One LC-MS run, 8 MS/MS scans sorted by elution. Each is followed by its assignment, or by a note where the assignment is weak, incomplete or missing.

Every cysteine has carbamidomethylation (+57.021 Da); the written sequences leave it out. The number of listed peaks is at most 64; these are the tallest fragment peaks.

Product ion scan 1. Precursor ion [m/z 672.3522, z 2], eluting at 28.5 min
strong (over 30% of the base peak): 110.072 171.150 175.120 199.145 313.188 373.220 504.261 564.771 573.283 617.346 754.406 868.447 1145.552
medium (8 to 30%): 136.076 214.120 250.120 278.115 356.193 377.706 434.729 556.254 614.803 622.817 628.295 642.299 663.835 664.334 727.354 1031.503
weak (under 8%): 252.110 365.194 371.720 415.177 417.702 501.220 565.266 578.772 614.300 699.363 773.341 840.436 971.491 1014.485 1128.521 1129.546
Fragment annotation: 175.12 y1 +R, 373.22 y3 +PT, 504.26 y4 +M, 617.35 y5 +I, 754.41 y6 +H, 377.71 y6++, 868.45 y7 +N, 434.73 y7++, 1031.50 y8 +Y, 1145.55 y9 +N, 573.28 y9++, 622.82 y10++ +V, 199.15 b2 +VV, 313.19 b3 +N, 727.35 b6 +YNH, 840.44 b7 +I, 356.19 y3-NH3, 1014.49 y8-NH3, 1128.52 y9-NH3, 564.77 y9-NH3++, 614.30 y10-NH3++, 171.15 a2, 699.36 a6, 663.84 prec-NH3++, 214.12 int(VN), 250.12 int(NY-CO), 252.11 int(NH), 278.12 int(NY), 365.19 int(NHI), 110.07 H immonium, 136.08 Y immonium, 664.33 prec-NH3++ 13C
Possible sequences: {"VVNYNHIMPTR": "very high"}
Monoisotopic mass: 1342.6816 Da
Cleavages seen: 9 of 10

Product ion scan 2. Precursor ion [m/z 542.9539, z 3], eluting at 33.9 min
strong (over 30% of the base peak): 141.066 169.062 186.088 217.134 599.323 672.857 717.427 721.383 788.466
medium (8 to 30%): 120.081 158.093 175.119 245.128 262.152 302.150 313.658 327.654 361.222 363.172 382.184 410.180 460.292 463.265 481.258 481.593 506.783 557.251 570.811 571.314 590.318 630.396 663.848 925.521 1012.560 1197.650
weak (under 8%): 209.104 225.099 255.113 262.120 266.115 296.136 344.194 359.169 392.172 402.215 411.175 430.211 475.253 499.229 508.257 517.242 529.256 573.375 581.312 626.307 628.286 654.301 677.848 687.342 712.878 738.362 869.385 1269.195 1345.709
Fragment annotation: 175.12 y1 +R, 262.15 y2 +S, 361.22 y3 +V, 460.29 y4 +V, 573.38 y5 +I, 630.40 y6 +G, 717.43 y7 +S, 788.47 y8 +A, 925.52 y9 +H, 463.27 y9++, 1012.56 y10 +S, 506.78 y10++, 570.81 y12++ +GA, 1197.65 y13 +G, 599.32 y13++, 672.86 y14++ +F, 721.38 y15++ +P, 481.26 y15+++, 186.09 b2 +AN, 430.21 b4 +PF, 499.23 b11++, 245.13 y2-NH3, 344.19 y3-NH3, 590.32 y13-H2O++, 663.85 y14-H2O++, 712.88 y15-NH3++, 169.06 b2-NH3, 266.12 b3-NH3, 158.09 a2, 402.22 a4, 209.10 int(HA), 225.10 int(SH), 262.12 int(FGG), 296.14 int(ASH), 302.15 int(PFG), 517.24 int(PFGGAS), 120.08 F immonium, 481.59 y15+++ 13C, 571.31 y12++ 13C
Possible sequences: {"ANPFGGASHASGIVVSR": "very high"}
Monoisotopic mass: 1625.8274 Da
Cleavages seen: 14 of 16

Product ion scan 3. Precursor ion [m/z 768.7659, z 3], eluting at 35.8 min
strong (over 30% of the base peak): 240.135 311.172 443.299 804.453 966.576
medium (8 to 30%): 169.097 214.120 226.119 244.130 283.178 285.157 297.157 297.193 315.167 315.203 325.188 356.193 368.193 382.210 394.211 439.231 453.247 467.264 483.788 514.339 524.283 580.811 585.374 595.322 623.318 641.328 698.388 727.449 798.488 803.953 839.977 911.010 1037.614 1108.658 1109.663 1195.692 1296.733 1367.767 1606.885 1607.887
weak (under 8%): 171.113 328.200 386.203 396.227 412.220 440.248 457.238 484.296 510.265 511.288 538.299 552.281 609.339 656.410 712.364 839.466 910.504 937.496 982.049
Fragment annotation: 443.30 y4, 514.34 y5 +A, 585.37 y6 +A, 656.41 y7 +A, 727.45 y8 +A, 798.49 y9 +A, 966.58 y11 +PA, 483.79 y11++, 1037.61 y12 +A, 1108.66 y13 +A, 1195.69 y14 +S, 1296.73 y15 +T, 1367.77 y16 +A, 1606.89 y19 +PAA, 803.95 y19++, 839.47 y20++ +A, 910.50 y22++ +AA, 244.13 b3 +VGS, 698.39 b9, 226.12 b3-H2O, 325.19 b4-H2O, 396.23 b5-H2O, 467.26 b6-H2O, 538.30 b7-H2O, 609.34 b8-H2O, 169.10 int(AP), 171.11 int(VA), 214.12 int(AAA), 240.14 int(AAP), 285.16 int(AAAA), 297.19 int(PAK), 311.17 int(AAAP), 315.17 int(GSVA), 382.21 int(PAAAA), 412.22 int(PAAAT), 453.25 int(PAAAAA), 804.45 y19++ 13C, 911.01 y22++ 13C, 1109.66 y13 13C, 1607.89 y19 13C
Possible sequences: {"VGSVAAAAAPAAATSAAPAAAAAAPAKK": "very high"}
Monoisotopic mass: 2303.2597 Da
Cleavages seen: 16 of 27

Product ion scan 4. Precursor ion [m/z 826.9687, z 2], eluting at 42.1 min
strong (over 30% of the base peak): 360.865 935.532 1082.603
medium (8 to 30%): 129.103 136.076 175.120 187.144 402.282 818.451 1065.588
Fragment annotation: 175.12 y1 +R, 402.28 y3 +KV, 935.53 y8, 1082.60 y9 +F, 1065.59 y9-NH3, 187.14 a2, 818.45 prec-NH3++
Possible sequences: {"TLNNKFASFIDKVR": "high"}
Monoisotopic mass: 1651.9046 Da
Cleavages seen: 4 of 13

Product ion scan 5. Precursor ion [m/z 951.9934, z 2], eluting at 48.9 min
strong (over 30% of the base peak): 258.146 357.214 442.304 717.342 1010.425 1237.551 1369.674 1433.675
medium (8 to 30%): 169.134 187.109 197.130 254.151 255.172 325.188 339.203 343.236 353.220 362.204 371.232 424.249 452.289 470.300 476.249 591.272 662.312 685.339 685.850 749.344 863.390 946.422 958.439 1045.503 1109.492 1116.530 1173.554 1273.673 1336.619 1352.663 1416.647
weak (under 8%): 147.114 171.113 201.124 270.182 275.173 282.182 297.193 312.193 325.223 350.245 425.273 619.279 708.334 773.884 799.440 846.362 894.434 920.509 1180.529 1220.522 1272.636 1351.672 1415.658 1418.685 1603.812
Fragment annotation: 147.11 y1 +K, 275.17 y3 +GA, 362.20 y4 +S, 476.25 y5 +N, 591.27 y6 +D, 662.31 y7 +A, 749.34 y8 +S, 863.39 y9 +N, 1010.43 y10 +M(ox), 1109.49 y11 +V, 1180.53 y12 +A, 1237.55 y13 +G, 619.28 y13++, 1336.62 y14 +V, 1433.68 y15 +P, 717.34 y15++, 773.88 y16++ +L, 187.11 b2 +VS, 357.21 b4 +LG, 470.30 b5 +L, 201.12 y2-NH3, 258.15 y3-NH3, 846.36 y9-NH3, 946.42 y10-CH4SO, 1116.53 y12-CH4SO, 1173.55 y13-CH4SO, 1220.52 y13-NH3, 1369.67 y15-CH4SO, 1415.66 y15-H2O, 1416.65 y15-NH3, 685.34 y15-CH4SO++, 708.33 y15-H2O++, 282.18 b3-H2O, 339.20 b4-H2O, 452.29 b5-H2O, 442.30 a5, 169.13 int(PV-CO), 171.11 int(LG), 197.13 int(PV), 254.15 int(PVG), 325.19 int(PVGA), 371.23 int(SLGL)
Possible sequences: {"VSLGLPVGAVM(ox)NSADNSGAK": "very high"}
Monoisotopic mass: 1901.9517 Da
Cleavages seen: 16 of 19

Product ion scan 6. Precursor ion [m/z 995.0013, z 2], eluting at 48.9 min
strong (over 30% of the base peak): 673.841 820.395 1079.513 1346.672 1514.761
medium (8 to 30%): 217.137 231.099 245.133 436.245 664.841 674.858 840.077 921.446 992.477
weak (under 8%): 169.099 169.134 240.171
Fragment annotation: 820.40 y7, 921.45 y8 +T, 992.48 y9 +A, 1079.51 y10 +S, 1346.67 y13 +PGI, 673.84 y13++, 1514.76 y15 +PA, 245.13 b2 +LM, 664.84 y13-H2O++, 217.14 a2, 169.10 int(PA), 231.10 int(TE)
Possible sequences: {"LMTEPAPGISATPATDNFR": "high"}
Monoisotopic mass: 1987.9673 Da
Cleavages seen: 7 of 18

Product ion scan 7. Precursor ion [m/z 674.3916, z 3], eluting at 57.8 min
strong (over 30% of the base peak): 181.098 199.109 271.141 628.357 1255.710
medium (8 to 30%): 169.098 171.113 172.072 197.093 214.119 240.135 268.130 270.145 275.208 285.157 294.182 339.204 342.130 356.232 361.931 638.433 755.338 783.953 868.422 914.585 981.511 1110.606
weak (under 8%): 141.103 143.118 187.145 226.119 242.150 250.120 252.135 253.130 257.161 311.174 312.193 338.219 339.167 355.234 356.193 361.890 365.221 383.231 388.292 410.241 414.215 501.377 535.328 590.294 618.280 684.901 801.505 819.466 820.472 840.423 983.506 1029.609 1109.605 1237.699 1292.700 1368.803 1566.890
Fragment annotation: 275.21 y2 +KK, 388.29 y3 +I, 501.38 y4 +L, 638.43 y5 +H, 801.51 y6 +Y, 914.59 y7 +L, 1029.61 y8 +D, 1255.71 y10 +PE, 628.36 y10++, 1368.80 y11 +I, 684.90 y11++, 1566.89 y13 +PT, 783.95 y13++, 819.47 y14++ +A, 214.12 b2 +VN, 271.14 b3 +G, 1237.70 y10-H2O, 197.09 b2-NH3, 253.13 b3-H2O, 242.15 int(GLA), 252.14 int(APT-H2O), 270.15 int(APT), 285.16 int(NGL), 294.18 int(PTI-H2O), 312.19 int(PTI), 339.20 int(GLAP), 342.13 int(PED), 356.19 int(NGLA), 383.23 int(LAPT), 414.22 int(LYH), 618.28 int(PEDLY), 755.34 int(PEDLYH)
Possible sequences: {"VNGLAPTIPEDLYHLIKK": "very high"}
Monoisotopic mass: 2020.1357 Da
Cleavages seen: 13 of 17

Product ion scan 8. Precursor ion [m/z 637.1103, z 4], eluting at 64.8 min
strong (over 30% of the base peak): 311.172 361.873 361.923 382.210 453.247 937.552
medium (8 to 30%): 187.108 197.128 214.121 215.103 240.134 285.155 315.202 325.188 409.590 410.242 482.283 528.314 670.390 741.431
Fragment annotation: 315.20 y3 +PAK, 528.31 y6 +AAA, 670.39 y8 +AA, 741.43 y9 +A, 937.55 y11 +PV, 215.10 b2 +VD, 187.11 a2, 214.12 int(AAA), 240.13 int(AAP), 285.16 int(AAAA), 311.17 int(AAAP), 382.21 int(PAAAA), 410.24 int(PVAAA), 453.25 int(PAAAAA)
Possible sequences: {"VDSILSVSAAAAAPAAAAAPVAAAAAAPAK": "low"}

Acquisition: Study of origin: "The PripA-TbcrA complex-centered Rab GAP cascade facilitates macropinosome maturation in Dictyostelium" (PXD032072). Species sampled: Dictyostelium discoideum. The study identifies the PripA-TbcrA complex acting as a Rab GAP cascade during macropinosome maturation in Dictyostelium. Proteins bound to PripA-GFP were pulled down with anti-GFP beads, separated by SDS-PAGE, and each lane was cut into three slices for LC-MS/MS. The digestion used trypsin. Fragmentation by HCD; spectra measured on Q Exactive.